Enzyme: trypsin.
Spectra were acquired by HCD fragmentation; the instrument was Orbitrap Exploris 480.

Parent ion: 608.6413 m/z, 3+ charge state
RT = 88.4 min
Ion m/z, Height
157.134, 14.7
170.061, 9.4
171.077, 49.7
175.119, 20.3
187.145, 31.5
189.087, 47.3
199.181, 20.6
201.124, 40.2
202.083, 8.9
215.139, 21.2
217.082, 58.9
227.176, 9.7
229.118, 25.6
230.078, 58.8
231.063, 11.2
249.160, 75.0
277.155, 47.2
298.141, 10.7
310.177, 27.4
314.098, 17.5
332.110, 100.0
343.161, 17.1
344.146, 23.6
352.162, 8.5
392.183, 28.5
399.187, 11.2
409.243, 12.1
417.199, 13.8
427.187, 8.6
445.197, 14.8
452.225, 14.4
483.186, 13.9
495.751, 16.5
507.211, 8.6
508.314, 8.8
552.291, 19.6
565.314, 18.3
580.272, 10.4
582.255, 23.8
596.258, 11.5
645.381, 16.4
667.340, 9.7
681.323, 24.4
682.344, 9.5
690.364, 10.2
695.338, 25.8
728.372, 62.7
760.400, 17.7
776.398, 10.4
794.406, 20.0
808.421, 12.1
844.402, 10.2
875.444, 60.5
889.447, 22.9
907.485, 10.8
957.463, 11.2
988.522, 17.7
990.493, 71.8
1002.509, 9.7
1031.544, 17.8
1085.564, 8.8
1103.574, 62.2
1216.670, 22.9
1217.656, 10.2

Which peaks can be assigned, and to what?
a2	189.087
b2	217.082
y2	310.177
b3-H2O	314.098
b3	332.110
int. DDL	344.146
int. DHV	352.162
int. DLY	392.183
y3	409.243
a4	417.199
b4-H2O	427.187
b4	445.197
int. TEDH	483.186
y8^2	495.751
int. DDLY	507.211
y4	508.314
y9^2	552.291
y5	645.381
y11^2	690.364
y6	760.400
y7	889.447
y8	990.493
y9-H2O	1085.564
y9	1103.574
y10	1216.670

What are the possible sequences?
1. TDDLYILTEDHVVYK: 99%
Likely interfering peptide: DNLFYIYNR, charge 2, m/z 609.30; its peaks: y1 175.119, b2 230.078, b3 343.161, y3 452.225, y4 565.314, y5 728.372, y6 875.444, y7 988.522